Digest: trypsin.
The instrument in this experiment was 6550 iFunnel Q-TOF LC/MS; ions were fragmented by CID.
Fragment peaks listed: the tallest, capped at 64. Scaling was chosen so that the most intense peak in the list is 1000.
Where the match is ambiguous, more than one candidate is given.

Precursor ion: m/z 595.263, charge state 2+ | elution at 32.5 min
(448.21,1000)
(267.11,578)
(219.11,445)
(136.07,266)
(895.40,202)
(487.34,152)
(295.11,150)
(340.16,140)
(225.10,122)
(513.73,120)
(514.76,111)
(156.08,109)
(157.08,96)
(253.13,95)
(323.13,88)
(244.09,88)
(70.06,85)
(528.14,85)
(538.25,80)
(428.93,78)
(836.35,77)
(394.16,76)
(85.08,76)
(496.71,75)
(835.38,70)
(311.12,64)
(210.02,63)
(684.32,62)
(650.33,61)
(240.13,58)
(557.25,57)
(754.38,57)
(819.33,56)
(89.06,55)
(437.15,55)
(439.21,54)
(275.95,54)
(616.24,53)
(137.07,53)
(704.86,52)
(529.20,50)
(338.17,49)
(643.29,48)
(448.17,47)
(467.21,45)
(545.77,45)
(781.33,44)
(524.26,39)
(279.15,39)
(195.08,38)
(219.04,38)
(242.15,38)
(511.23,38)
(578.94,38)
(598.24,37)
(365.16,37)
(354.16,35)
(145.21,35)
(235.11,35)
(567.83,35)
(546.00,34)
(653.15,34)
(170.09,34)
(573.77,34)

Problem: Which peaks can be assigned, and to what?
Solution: 156.08 = y1 | 253.13 = y2 | 684.32 = y6 | 895.40 = y8 | 448.21 = y8++ | 513.73 = y9++ | 295.11 = b2 | 836.35 = b7 | 467.21 = y4-H2O | 538.25 = y5-H2O | 781.33 = y7-NH3 | 439.21 = y8-H2O++ | 616.24 = b5-H2O | 819.33 = b7-NH3 | 267.11 = a2 | 340.16 = internal PNQ | 643.29 = internal PNQAMT | 70.06 = immonium P | 136.07 = immonium Y

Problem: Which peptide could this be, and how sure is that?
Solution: {"YMPNQAMTPH": 0.98}